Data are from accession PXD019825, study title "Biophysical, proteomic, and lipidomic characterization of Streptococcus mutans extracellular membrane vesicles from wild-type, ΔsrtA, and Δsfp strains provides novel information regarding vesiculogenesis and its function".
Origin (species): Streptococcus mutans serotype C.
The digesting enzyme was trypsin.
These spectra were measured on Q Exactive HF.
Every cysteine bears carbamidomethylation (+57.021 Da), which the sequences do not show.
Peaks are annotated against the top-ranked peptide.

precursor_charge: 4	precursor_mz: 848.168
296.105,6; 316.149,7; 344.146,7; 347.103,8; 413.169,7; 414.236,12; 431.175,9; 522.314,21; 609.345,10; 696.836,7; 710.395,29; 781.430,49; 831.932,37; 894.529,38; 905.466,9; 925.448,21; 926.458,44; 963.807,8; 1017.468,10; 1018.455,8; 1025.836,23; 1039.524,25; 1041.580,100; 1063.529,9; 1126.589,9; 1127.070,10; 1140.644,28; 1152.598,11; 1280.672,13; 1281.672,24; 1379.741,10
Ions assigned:
- y4, 522.314
- y5 +S, 609.345
- y6 +T, 710.395
- y7 +A, 781.430
- y8 +I, 894.529
- y9 +F, 1041.580
- y10 +V, 1140.644
- y14 2+, 831.932
- y15 2+ +F, 905.466
- y19 2+, 1126.589
- b3 +SDI, 316.149
- b4 +D, 431.175
- b4-H2O, 413.169
- int. DID, 344.146
- int. DAC, 347.103
Candidates:
#1 SDIDACYEALKDAKFPQCHVFIATSPIHR (confidence 90%)
Chemical formula: C150H229N41O45S2
Calculated mass: 3388.6333 Da
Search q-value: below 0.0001
Source protein: 2-isopropylmalate synthase (leuA, A0AAX1K392)
Residues: 78-106
Residues whose order the peaks leave open: S1-I3, A5-L10, K11-K14, P16-H19, P26-R29